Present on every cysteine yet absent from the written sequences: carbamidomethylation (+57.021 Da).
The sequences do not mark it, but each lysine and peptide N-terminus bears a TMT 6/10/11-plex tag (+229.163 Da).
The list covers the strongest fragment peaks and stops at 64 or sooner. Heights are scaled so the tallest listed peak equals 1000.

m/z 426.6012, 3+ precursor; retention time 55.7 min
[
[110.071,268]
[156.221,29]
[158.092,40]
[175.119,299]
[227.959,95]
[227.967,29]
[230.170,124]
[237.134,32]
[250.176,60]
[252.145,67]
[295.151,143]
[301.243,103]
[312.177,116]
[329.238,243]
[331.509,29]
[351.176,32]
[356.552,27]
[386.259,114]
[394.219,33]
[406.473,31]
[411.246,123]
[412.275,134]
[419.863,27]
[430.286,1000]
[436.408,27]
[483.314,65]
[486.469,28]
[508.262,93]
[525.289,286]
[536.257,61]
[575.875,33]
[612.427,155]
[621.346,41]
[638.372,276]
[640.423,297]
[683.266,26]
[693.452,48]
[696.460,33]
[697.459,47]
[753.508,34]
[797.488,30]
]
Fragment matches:
175.119,y1+
312.177,y2+
411.246,y3+
525.289,y4+
638.372,y5+
329.238,b1+
430.286,b2+
640.423,b4+
753.508,b5+
158.092,y1-NH3+
295.151,y2-NH3+
394.219,y3-NH3+
508.262,y4-NH3+
621.346,y5-NH3+
412.275,b2-H2O+
301.243,a1+
612.427,a4+
237.134,internal VH
351.176,internal NVH
110.071,Imm-H
230.170,intact tag
Leading candidate: VTPLLNVHR, 99%
Modifications: only the fixed ones; Theoretical neutral mass: 1276.7818 Da; Share of listed intensity explained: 81%; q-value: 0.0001; From protein: Myosin heavy chain-like, isoform B (Mhcl, Q8INC3); Taxon: Drosophila melanogaster; Neutral mass: 1276.782 Da; Residues whose order the peaks leave open: P3-L4

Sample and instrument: The sample analysed here came from Drosophila melanogaster. Conditions of this sample: material: embryos; time: 18-24 h after egg laying; extract: anti-HA immunoprecipitation; mixed conditions: BRWD3-HA IP and Oregon-R control IP, 3 replicates each. Digestion was done with trypsin. The peptide ions were fragmented by HCD; the mass spectrometer was Orbitrap Fusion.